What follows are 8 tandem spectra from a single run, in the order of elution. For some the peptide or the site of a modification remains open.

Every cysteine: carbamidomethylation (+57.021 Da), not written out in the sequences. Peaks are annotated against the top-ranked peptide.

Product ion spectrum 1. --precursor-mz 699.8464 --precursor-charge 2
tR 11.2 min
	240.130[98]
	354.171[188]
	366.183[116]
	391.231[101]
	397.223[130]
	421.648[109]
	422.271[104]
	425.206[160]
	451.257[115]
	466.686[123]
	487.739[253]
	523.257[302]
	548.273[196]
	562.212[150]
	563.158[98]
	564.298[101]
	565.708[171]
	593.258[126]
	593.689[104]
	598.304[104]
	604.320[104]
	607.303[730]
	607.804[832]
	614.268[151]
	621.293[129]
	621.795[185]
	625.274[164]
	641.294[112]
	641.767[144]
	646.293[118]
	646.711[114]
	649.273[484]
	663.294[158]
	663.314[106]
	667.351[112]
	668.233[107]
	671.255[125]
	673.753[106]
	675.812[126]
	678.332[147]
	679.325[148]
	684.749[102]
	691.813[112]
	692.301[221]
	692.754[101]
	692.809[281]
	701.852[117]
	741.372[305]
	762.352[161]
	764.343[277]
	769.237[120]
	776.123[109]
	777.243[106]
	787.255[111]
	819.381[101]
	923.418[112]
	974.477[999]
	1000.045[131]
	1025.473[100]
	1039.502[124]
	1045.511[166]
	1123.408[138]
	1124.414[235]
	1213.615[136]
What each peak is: 548.273 [y5] | 663.294 [y6] | 764.343 [y7] | 974.477 [y9] | 487.739 [y9++] | 1045.511 [y10] | 523.257 [y10++] | 1213.615 [y12] | 607.303 [y12++] | 354.171 [b4] | 425.206 [b5] | 598.304 [y12-H2O++] | 240.130 [PAA internal] | 607.804 [y12++ isotope]
What it could be:
* GQPAAPLTN[Deamidated]ASSQR	85%

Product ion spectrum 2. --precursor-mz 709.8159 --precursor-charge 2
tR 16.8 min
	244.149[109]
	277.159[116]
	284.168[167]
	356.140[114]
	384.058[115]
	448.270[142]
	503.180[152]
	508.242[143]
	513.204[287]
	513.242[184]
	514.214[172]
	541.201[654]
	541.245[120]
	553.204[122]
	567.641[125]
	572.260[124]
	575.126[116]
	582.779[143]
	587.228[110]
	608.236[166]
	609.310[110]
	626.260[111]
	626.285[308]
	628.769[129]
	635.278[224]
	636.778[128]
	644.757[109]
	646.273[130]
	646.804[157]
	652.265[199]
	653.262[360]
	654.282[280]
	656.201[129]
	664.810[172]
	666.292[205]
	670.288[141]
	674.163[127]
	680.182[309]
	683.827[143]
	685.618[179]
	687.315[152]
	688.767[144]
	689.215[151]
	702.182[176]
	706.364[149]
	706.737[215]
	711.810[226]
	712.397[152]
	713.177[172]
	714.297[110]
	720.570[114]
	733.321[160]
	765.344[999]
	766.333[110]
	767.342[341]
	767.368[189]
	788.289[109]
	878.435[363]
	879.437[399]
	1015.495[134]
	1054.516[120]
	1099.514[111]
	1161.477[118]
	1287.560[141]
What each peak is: 652.265 [y5] | 765.344 [y6] | 878.435 [y7] | 1015.495 [y8] | 541.201 [b4] | 654.282 [b5] | 767.368 [b6] | 513.204 [a4] | 879.437 [y7 isotope]
What it could be:
* [Glu->pyro-Glu]-EEYHILCDTTR	35%

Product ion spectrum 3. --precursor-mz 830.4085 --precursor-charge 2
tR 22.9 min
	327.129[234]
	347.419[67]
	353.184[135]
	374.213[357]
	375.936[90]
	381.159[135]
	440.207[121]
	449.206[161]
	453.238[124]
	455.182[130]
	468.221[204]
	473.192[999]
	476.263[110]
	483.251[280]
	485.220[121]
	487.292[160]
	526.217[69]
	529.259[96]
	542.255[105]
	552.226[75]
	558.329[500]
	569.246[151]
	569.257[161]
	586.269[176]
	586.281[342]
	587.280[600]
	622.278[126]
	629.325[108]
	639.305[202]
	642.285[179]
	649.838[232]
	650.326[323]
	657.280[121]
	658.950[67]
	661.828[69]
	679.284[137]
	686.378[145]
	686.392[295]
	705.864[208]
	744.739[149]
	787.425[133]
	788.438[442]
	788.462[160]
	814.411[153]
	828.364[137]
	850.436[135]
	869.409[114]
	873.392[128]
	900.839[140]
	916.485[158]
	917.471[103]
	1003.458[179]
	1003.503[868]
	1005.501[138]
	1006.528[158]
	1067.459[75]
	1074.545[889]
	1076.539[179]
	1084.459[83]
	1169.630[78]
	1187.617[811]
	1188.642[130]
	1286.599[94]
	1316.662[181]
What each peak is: 374.213 [y3] | 487.292 [y4] | 558.329 [y5] | 686.392 [y6] | 787.425 [y7] | 916.485 [y8] | 1003.503 [y9] | 1074.545 [y10] | 1187.617 [y11] | 473.192 [b4] | 586.281 [b5] | 873.392 [b8] | 1286.599 [b12] | 529.259 [y10-NH3++] | 1169.630 [y11-H2O] | 649.838 [y12-NH3++] | 327.129 [b3-H2O] | 455.182 [b4-H2O] | 569.257 [b5-NH3] | 639.305 [b6-H2O] | 1084.459 [b10-H2O]
What it could be:
* ESQQLASETQALAQR	99%

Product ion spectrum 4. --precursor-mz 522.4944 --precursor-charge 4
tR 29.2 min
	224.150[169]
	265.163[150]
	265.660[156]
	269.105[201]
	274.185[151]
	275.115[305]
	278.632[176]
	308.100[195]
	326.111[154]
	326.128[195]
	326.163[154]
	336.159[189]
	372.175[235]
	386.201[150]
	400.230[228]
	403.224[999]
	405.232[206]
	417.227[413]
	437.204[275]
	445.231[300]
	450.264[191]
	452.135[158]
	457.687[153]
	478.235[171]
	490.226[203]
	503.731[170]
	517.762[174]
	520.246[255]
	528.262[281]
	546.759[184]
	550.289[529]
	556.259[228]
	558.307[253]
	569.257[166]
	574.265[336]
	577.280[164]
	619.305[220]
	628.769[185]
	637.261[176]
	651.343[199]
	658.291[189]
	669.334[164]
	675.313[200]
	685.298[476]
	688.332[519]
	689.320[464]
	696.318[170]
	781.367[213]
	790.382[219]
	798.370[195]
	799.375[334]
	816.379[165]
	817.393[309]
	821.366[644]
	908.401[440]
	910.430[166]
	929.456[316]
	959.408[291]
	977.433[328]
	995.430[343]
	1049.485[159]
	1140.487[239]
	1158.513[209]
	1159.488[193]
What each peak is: 274.185 [y2] | 403.224 [y3] | 550.289 [y4] | 619.305 [y5] | 821.366 [y7] | 908.401 [y8] | 995.430 [y9] | 1158.513 [y10] | 372.175 [b3] | 816.379 [b7] | 929.456 [b8] | 490.226 [b13+++] | 386.201 [y3-NH3] | 688.332 [y6-H2O] | 689.320 [y6-NH3] | 977.433 [y9-H2O] | 1140.487 [y10-H2O] | 696.318 [y12-NH3++] | 798.370 [b7-H2O]
What it could be:
* LEELGHHIYSSDSS[Dehydrated]FEVR	35%
* LEELGHHIYSSDS[Dehydrated]SFEVR	5%
The peaks do not settle the modification site.

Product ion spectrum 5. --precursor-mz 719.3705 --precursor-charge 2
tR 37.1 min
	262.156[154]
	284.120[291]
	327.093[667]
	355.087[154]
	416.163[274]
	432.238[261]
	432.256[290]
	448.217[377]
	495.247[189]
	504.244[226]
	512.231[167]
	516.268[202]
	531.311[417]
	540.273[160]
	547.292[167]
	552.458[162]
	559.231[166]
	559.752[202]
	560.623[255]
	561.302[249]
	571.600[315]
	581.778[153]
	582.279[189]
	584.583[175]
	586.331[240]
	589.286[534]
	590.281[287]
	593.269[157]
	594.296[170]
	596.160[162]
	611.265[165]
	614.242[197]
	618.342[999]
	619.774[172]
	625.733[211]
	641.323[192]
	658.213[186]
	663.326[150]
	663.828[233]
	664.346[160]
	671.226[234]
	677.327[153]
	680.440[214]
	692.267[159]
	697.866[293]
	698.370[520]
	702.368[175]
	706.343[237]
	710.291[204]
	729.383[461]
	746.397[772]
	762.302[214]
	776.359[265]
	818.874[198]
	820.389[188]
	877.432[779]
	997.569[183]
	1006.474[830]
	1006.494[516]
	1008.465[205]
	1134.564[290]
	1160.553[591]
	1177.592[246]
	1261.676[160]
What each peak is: 432.238 [y4] | 531.311 [y5] | 618.342 [y6] | 746.397 [y7] | 877.432 [y8] | 1006.474 [y9] | 1177.592 [y10] | 589.286 [y10++] | 432.256 [b3] | 561.302 [b4] | 820.389 [b6] | 1006.494 [b8] | 729.383 [y7-NH3] | 1160.553 [y10-NH3] | 495.247 [b8-NH3++] | 448.217 [FK[Carbamyl]E internal]
What it could be:
* IFK[Carbamyl]EMQSVVDAK	90%

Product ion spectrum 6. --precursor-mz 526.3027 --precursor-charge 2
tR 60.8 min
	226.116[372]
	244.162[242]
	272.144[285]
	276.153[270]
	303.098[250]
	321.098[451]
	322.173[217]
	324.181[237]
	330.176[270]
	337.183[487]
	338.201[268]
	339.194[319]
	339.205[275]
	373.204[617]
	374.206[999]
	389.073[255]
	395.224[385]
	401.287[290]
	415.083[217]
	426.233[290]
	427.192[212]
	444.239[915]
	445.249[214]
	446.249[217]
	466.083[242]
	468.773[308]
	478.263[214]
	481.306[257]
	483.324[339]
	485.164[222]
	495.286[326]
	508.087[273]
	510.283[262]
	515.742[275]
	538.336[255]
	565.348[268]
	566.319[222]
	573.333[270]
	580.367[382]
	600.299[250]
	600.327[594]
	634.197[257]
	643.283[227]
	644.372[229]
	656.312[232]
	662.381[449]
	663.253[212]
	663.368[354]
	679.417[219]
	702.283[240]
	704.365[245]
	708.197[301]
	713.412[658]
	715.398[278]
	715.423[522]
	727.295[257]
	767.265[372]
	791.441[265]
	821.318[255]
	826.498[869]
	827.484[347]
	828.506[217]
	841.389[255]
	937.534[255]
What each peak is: 276.153 [y2] | 373.204 [y3] | 444.239 [y4] | 600.327 [y6] | 713.412 [y7] | 826.498 [y8] | 226.116 [b2] | 339.205 [b3] | 679.417 [b7] | 426.233 [y4-H2O] | 937.534 [y9-NH3] | 468.773 [y9-H2O++] | 322.173 [b3-NH3] | 662.381 [b7-NH3]
What it could be:
* PQLLGVAPEK	50%
* PQLIGVAPEK	50%
The sequence fits with Ile and with Leu.

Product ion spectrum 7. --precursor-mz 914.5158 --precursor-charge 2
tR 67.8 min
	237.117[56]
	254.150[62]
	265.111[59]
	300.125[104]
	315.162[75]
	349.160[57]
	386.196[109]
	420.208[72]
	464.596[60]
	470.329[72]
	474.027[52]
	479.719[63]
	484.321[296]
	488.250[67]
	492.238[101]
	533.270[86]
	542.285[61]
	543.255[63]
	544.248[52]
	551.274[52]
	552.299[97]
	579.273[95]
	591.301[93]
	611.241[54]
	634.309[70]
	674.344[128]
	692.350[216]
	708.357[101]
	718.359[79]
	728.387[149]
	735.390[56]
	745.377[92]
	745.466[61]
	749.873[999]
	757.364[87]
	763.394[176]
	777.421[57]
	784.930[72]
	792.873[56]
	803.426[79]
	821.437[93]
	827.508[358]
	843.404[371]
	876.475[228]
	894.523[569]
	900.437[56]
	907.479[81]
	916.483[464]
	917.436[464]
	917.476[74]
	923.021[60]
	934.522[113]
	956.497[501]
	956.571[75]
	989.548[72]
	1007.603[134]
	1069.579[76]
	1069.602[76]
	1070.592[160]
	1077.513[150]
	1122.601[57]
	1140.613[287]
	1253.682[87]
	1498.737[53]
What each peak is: 470.329 [y4] | 894.523 [y8] | 1007.603 [y9] | 708.357 [b6] | 821.437 [b7] | 934.522 [b8] | 803.426 [b7-H2O] | 917.476 [b8-NH3]
What it could be:
* YTTLTQILPPTEPLLK	45%

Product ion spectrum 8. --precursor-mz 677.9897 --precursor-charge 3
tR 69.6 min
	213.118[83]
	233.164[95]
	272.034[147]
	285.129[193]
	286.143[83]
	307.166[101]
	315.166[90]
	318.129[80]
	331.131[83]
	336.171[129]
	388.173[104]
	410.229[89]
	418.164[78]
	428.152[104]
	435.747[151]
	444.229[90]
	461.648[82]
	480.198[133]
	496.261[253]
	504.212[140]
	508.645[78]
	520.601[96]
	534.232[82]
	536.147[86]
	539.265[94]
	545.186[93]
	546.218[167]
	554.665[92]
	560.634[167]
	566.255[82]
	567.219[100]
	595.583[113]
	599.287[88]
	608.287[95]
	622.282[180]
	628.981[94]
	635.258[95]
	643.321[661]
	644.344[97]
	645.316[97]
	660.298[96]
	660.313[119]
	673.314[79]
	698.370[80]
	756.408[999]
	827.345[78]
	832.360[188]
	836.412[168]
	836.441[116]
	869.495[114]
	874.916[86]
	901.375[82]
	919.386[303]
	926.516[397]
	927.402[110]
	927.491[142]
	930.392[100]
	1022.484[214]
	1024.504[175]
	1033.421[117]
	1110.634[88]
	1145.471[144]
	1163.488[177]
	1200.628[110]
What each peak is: 496.261 [y4] | 643.321 [y5] | 756.408 [y6] | 869.495 [y7] | 926.516 [y8] | 285.129 [b2] | 660.313 [b5] | 832.360 [b7] | 919.386 [b8] | 901.375 [b8-H2O]
What it could be:
* FHDFLGDSWGILFSHPR with an M+1 precursor	35%

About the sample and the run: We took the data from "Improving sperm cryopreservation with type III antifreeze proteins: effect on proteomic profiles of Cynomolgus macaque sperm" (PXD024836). Recorded for this sample: organism: Macaca fascicularis; material: sperm. The proteins had been digested by trypsin. Note that the instrument was timsTOF Pro.